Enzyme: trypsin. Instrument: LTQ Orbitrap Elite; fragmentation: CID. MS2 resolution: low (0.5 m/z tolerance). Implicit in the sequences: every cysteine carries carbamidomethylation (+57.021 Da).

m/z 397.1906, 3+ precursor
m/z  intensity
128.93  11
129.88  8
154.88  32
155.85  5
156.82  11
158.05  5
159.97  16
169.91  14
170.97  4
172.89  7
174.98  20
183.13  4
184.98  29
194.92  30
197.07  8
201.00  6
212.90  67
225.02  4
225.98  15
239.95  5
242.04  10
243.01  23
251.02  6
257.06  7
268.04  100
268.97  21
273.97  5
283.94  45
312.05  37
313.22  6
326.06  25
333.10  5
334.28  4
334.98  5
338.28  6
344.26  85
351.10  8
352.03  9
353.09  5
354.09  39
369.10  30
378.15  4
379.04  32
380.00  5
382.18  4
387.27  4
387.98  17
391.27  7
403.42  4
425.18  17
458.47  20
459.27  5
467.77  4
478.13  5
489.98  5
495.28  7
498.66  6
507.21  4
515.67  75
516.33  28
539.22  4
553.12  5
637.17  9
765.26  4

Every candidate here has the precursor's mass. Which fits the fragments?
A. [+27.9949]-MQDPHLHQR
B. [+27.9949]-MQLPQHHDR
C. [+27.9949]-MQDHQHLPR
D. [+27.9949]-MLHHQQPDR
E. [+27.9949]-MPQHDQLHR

Answer: E

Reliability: 85%
Ion assignments: y8+++ 344.26, y8++ 515.67, y2 312.05, y1 174.98, y3 425.18, b1 159.97, b5 637.17, b2 257.06, y4 553.12, b6 765.26